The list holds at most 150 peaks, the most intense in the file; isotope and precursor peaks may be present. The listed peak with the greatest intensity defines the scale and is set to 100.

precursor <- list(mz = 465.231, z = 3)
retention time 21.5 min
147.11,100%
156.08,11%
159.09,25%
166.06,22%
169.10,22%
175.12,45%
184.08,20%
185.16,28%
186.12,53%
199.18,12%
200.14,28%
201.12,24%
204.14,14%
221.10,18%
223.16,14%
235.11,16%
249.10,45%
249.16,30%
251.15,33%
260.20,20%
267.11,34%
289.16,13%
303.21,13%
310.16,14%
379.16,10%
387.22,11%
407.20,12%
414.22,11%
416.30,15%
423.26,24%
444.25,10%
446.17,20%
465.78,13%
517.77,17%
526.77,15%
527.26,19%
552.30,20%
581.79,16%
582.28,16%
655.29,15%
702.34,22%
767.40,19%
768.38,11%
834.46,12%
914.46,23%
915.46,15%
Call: NVEHFSQEYIK
Est. probability: 0.99
Modifications: none | Matched intensity: 31% | Backbone bonds with an ion: 6 of 10 | Order taken from the database: N1-H4, S6-Q7
Annotated peaks: y1 147.11; a2 186.12; y2 260.20; y3 423.26; y4 552.30; y9-H2O++ 581.79; y9-NH3++ 582.28; y6 767.40; y7 914.46; y7 isotope 915.46

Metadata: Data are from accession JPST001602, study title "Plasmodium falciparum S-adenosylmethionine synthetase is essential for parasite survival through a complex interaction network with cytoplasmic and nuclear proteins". Experimental condition: organism: Plasmodium falciparum; strain: NF54; extract: streptavidin pull-down of biotinylated proteins; method: nanoLC-MS/MS Orbitrap Exploris 480 DDA positive mode. Proteolytic enzyme: trypsin. How were the ions fragmented? By HCD.